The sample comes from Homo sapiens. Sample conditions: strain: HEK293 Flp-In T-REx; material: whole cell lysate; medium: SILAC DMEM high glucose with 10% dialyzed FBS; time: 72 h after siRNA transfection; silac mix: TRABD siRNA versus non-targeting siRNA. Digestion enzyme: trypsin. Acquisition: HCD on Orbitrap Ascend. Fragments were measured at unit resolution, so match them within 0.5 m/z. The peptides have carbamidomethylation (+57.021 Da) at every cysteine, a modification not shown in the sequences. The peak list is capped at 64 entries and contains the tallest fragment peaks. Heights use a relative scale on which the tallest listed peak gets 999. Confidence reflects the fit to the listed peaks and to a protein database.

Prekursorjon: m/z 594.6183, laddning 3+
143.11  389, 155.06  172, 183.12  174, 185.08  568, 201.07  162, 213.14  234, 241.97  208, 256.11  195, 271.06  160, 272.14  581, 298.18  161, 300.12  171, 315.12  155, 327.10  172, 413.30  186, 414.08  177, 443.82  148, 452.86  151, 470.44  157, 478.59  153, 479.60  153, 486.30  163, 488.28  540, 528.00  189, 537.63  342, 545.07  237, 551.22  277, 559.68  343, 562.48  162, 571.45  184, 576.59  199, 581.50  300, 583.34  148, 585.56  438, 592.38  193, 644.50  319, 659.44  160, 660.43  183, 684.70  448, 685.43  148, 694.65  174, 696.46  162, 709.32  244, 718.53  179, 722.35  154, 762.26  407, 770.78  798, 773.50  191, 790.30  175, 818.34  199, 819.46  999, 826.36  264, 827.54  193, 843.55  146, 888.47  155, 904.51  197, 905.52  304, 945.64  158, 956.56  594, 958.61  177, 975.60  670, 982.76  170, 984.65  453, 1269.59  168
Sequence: LQGDANNLHGFEVDSR(+10.01)
Match confidence: confident, 99%
Modified residues: a heavy SILAC label on R16 | Matched intensity: 34% | From protein: DNA-directed RNA polymerases I, II, and III subunit RPABC3 (POLR2H, P52434) | Species: Homo sapiens
Identified fragments: 185.08 is y1, 241.97 is b2, 271.06 is a3, 272.14 is y2, 478.59 is y8²⁺, 486.30 is y4, 592.38 is y10²⁺, 684.70 is y12²⁺, 762.26 is y6, 770.78 is y14²⁺, 790.30 is b15-H2O²⁺, 819.46 is y7, 826.36 is b8, 956.56 is y8